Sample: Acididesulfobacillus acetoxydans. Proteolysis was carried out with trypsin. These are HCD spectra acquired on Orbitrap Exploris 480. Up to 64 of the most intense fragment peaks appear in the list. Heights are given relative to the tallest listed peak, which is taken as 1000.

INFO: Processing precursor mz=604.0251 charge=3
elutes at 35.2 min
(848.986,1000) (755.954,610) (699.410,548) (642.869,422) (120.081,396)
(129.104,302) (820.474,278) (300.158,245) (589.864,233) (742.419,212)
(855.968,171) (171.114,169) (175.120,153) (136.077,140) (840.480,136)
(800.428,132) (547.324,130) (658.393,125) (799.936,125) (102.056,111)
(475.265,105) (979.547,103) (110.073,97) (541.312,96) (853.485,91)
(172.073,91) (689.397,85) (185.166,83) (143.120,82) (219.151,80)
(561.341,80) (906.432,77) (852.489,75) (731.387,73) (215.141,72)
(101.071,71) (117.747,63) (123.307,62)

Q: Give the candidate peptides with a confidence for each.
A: LGELIYRLGMTKFLR (confidence 99%)

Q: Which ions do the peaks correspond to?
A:
175.120 → y1 +R
852.489 → y7
561.341 → y9 2+ +RL
642.869 → y10 2+ +Y
699.410 → y11 2+ +I
755.954 → y12 2+ +L
820.474 → y13 2+ +E
547.324 → y13 3+
848.986 → y14 2+ +G
171.114 → b2 +LG
300.158 → b3 +E
689.397 → b6 +LIY
840.480 → y14-NH3 2+
143.120 → a2
102.056 → immonium E
120.081 → immonium F
136.077 → immonium Y